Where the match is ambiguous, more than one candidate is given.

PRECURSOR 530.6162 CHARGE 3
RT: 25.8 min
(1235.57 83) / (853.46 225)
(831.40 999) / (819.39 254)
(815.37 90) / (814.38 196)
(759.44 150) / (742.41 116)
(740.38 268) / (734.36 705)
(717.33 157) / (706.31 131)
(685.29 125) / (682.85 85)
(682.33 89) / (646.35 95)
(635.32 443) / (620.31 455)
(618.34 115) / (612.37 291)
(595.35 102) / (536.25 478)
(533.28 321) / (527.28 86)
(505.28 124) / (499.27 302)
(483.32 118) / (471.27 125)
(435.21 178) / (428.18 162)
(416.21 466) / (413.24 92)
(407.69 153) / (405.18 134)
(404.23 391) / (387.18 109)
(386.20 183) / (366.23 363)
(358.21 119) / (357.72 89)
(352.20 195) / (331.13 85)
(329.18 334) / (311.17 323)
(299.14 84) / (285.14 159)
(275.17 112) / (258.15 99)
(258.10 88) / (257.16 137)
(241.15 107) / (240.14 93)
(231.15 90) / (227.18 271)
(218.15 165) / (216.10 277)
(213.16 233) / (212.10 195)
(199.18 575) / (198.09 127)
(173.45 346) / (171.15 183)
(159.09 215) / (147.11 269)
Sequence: LLKQEFPNSEWAK
Confidence: 0.99
Modifications: none; Share of listed intensity explained: 46%; Bonds covered: 10 of 12; Source protein: Lipoprotein (HMPREF0397_1166, D5RD81); Residues: 395-407; Residues whose order the peaks leave open: P7-N8
Assigned peaks: 147.11 (y_1+), 218.15 (y_2+), 404.23 (y_3+), 533.28 (y_4+), 620.31 (y_5+), 831.40 (y_7+), 416.21 (y_7++), 1235.57 (y_10+), 682.33 (y_11++), 227.18 (b_2+), 483.32 (b_4+), 612.37 (b_5+), 759.44 (b_6+), 717.33 (y_6-NH3+), 814.38 (y_7-NH3+), 407.69 (y_7-NH3++), 595.35 (b_5-NH3+), 742.41 (b_6-NH3+), 199.18 (a_2+), 212.10 (int(PN)), 299.14 (int(PNS)), 331.13 (int(NSE)), 386.20 (int(KQE)), 428.18 (int(PNSE)), 685.29 (int(PNSEWA)), 159.09 (imm. W)

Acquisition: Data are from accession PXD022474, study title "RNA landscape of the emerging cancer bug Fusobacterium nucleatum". Species: Fusobacterium nucleatum subsp. nucleatum ATCC 23726. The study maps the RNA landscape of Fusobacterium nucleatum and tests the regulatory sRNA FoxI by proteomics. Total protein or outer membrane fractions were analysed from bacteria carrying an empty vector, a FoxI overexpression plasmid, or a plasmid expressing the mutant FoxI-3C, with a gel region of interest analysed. The sample: strain: ATCC 23726. Digestion: trypsin. Run on Orbitrap Fusion, fragmented with HCD.